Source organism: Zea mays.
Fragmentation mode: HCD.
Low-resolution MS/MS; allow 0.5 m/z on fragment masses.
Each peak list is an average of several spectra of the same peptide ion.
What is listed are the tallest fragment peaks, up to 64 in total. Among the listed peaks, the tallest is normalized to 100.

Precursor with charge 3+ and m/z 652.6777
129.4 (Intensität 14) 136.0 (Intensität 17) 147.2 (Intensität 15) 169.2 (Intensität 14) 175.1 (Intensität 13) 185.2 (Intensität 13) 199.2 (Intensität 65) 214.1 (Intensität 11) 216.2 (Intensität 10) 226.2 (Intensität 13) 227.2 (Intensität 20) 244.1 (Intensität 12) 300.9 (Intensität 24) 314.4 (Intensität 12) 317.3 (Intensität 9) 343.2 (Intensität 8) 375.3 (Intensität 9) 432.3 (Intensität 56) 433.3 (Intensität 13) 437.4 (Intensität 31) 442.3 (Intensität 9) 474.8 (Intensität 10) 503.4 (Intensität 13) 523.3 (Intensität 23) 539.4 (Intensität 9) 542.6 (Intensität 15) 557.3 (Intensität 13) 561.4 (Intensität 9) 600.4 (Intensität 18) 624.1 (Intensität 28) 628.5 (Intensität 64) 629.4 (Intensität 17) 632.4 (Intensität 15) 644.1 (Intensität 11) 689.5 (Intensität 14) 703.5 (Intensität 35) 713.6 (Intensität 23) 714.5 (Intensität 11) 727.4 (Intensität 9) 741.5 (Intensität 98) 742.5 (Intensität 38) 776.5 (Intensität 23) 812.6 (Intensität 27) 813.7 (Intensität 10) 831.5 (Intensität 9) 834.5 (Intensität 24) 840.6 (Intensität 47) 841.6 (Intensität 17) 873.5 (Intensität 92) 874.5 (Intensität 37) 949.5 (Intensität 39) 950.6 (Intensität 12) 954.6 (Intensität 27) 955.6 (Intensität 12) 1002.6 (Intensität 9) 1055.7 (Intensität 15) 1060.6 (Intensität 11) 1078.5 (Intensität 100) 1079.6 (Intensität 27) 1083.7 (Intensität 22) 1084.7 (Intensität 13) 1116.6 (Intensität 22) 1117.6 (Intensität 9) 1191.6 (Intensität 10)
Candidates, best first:
* RFQPVLVNEPSQEDAVK	99%
PTMs: none; Elemental formula: C86H138N24O28; Matched intensity: 51%; Bonds covered: 10 of 16; Residues whose order the peaks leave open: R1-V5, E13-D14, A15-V16
Peak annotations: 147.2 = y1 +K; 317.3 = y3 +AV; 561.4 = y5 +ED; 689.5 = y6 +Q; 776.5 = y7 +S; 873.5 = y8 +P; 437.4 = y8^2; 1002.6 = y9 +E; 1116.6 = y10 +N; 628.5 = b5; 741.5 = b6 +L; 840.6 = b7 +V; 954.6 = b8 +N; 1083.7 = b9 +E; 542.6 = b9^2; 713.6 = a6; 812.6 = a7; 432.3 = y4 or b3; 629.4 = b5+i; 742.5 = b6+i; 841.6 = b7+i; 874.5 = y8+i; 955.6 = b8+i; 1084.7 = b9+i; 1117.6 = y10+i